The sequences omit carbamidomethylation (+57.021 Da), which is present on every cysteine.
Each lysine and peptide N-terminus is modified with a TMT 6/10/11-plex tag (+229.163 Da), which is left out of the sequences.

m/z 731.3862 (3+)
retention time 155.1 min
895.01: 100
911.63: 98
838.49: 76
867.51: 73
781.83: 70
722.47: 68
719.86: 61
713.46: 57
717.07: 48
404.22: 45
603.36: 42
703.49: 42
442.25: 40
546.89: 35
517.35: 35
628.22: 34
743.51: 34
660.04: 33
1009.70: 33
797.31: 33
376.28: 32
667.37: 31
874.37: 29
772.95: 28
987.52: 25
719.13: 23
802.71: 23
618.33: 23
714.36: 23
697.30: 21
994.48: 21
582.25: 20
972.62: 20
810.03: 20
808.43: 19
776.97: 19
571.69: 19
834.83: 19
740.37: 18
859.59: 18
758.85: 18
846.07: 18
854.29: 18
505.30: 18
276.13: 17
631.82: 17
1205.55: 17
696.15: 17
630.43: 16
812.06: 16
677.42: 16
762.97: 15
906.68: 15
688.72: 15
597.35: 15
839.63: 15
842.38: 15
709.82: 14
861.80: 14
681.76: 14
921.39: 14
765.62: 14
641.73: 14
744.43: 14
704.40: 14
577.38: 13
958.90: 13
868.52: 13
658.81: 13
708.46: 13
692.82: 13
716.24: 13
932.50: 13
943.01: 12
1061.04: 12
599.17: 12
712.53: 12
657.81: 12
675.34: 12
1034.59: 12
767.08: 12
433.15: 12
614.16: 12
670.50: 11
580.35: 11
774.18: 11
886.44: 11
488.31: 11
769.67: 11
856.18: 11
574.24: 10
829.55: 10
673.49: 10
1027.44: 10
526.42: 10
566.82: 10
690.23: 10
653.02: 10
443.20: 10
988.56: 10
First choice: SM(ox)GEGTINGLLDELLQTR
Reliability: fairly high, 90%
Other candidates: none in contention
Formula: C89[13C]4H159N24[15N]O33S | Intensity explained: 30% | Bonds covered: 11 of 17
What each peak is: y(2) 276.13, y(3) 404.22, y(4) 517.35, b(9)^2 546.89, b(10)^2 603.36, y(5) 630.43, b(11)^2 660.04, y(12)^2 692.82, y(13)^2 743.51, b(13)^2 781.83, b(6) 808.43, b(14)^2 838.49, y(7) 874.37, b(15)^2 895.01, b(7) 921.39, b(16)^2 958.90, y(8) 987.52, y(8)+i 988.56, b(17)^2 1009.70, b(10) 1205.55

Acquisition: Species sampled: Homo sapiens. The sample: fraction: 17. Proteolytic enzyme: trypsin. Setup: Orbitrap Fusion Lumos, CID. Fragments were measured at unit resolution, so match them within 0.5 m/z.